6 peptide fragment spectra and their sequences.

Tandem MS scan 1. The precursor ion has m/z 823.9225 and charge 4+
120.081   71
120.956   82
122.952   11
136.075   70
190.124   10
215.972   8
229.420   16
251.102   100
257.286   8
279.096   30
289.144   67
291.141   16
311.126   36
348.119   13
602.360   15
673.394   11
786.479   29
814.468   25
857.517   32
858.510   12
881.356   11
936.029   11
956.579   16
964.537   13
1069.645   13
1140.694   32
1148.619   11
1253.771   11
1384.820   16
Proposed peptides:
1. DYSFAESVVYGFGSGVGWMLAIVALAGIREK (good)
Molecular formula: C153H230N36O43S
Share of listed intensity explained: 64%
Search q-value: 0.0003
Measured neutral mass: 3291.661 Da
Matched peaks:
imm(F) 120.081
imm(Y) 136.075
a2 251.102
b2 279.096
b3-H2O 348.119
y5 602.360
y6 673.394
y7 786.479
y15^2 814.468
y8 857.517
b8-H2O 881.356
y18^2 936.029
y9 956.579
y19^2 964.537
y11 1140.694
y12 1253.771
y13 1384.820

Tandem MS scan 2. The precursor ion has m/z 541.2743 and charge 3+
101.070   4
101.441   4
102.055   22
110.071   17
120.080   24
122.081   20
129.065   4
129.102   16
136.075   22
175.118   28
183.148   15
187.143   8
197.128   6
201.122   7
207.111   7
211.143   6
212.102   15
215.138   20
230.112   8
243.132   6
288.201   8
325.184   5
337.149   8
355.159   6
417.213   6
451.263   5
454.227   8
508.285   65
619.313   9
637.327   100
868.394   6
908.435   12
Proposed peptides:
1. GATIELEDGVEGYIR (firm)
Molecular formula: C70H112N18O26
Share of listed intensity explained: 73%
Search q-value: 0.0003
Measured neutral mass: 1620.801 Da
Matched peaks:
a2 101.070
imm(E) 102.055
b2 129.065
imm(Y) 136.075
y1 175.118
TI-CO internal 187.143
TI-H2O internal 197.128
b3-H2O 212.102
TI internal 215.138
b3 230.112
IE internal 243.132
y2 288.201
b4-H2O 325.184
y3 451.263
b5-H2O 454.227
y4 508.285
y5-H2O 619.313
y5 637.327
b9-H2O 868.394
y8 908.435

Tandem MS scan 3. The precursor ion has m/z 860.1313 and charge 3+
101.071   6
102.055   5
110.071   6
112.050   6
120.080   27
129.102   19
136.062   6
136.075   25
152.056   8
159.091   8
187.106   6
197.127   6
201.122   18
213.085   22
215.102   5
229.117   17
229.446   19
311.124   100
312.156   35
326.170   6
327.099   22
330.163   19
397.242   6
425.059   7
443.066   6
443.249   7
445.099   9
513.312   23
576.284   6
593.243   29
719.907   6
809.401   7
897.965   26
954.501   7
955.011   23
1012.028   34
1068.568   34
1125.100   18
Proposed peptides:
1. ETVILDLGNNAEAVILREDQLPR (good)
Molecular formula: C111H188N32O38
Share of listed intensity explained: 38%
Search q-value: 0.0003
Measured neutral mass: 2577.372 Da
Matched peaks:
imm(Q) 101.071
a1 102.055
b2-H2O 213.085
b3-H2O 312.156
b3 330.163
b4 443.249
y4 513.312
y12^2 719.907
y16^2 897.965
y17^2 954.501
y18^2 1012.028
y19^2 1068.568
y20^2 1125.100

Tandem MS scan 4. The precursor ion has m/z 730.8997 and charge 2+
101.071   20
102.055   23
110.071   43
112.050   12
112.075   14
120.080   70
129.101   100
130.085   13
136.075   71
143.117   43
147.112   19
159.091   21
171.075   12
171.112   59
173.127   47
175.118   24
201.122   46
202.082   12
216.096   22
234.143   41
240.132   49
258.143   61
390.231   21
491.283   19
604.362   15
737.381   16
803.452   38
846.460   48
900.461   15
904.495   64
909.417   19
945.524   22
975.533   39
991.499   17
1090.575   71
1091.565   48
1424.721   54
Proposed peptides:
1. GLSLDATAQLTGVSK (firm)
Molecular formula: C62H109N17O23
Share of listed intensity explained: 58%
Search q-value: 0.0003
Measured neutral mass: 1459.785 Da
Matched peaks:
imm(Q) 101.071
y1-H2O 129.101
y1-NH3 130.085
a2 143.117
y1 147.112
b2 171.112
LS-CO internal 173.127
LS internal 201.122
y2 234.143
b3-H2O 240.132
b3 258.143
y4 390.231
y5 491.283
y6 604.362
y8 803.452
y9 904.495
y10 975.533
y11 1090.575

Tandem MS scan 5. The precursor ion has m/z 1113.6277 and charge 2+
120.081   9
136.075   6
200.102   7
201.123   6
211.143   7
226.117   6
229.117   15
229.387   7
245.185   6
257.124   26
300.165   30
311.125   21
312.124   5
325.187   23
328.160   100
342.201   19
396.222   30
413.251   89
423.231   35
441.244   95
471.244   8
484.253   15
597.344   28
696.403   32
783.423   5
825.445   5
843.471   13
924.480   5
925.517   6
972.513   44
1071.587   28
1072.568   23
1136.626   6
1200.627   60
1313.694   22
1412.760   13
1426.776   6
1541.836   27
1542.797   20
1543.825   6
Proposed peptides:
1. GAGAAIPPFAALVFEVELLDIL (good)
Molecular formula: C107H168N22O29
Share of listed intensity explained: 50%
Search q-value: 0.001
Measured neutral mass: 2225.241 Da
Matched peaks:
imm(F) 120.081
AGA internal 200.102
y2 245.185
b4 257.124
a5 300.165
b5 328.160
y3-H2O 342.201
a6 413.251
b6-H2O 423.231
b6 441.244
EVEL internal 471.244
PPFAA internal 484.253
b11 924.480
y8-H2O 925.517
b15 1412.760

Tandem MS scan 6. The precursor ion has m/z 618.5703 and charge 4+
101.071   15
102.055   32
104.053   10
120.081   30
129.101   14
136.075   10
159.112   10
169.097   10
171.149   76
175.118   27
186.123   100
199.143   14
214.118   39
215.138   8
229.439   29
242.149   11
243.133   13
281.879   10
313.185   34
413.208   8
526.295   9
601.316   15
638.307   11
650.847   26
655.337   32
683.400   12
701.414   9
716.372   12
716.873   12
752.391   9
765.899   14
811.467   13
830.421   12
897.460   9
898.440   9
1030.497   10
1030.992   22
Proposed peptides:
1. VVNVGDEVEVMVLDIDEERRR (good)
Molecular formula: C103H175N31O37S
Share of listed intensity explained: 43%
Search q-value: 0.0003
Measured neutral mass: 2470.252 Da
Matched peaks:
imm(E) 102.055
imm(M) 104.053
a2 171.149
y1 175.118
b2 199.143
b3 313.185
y9^2 601.316
y10^2 650.847
y11^2 716.372
y11^2 13C 716.873
y12^2 765.899
y13^2 830.421
y17^2 1030.497
y17^2 13C 1030.992

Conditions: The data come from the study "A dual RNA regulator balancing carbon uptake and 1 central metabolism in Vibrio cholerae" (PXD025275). Organism: Vibrio cholerae O1 biovar El Tor str. N16961. Co-immunoprecipitation proteomics to identify proteins binding the small protein VcdP in Vibrio cholerae. Wild-type cells carrying an empty vector control or a SPA-tagged VcdP over-expression plasmid were pulled down with anti-FLAG antibody, in three replicates each. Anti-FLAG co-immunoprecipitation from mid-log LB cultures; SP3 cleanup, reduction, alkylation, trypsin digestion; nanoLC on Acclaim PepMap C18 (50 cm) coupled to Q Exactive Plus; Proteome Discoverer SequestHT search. Enzyme: trypsin. Fragmentation: HCD; instrument: Q Exactive Plus.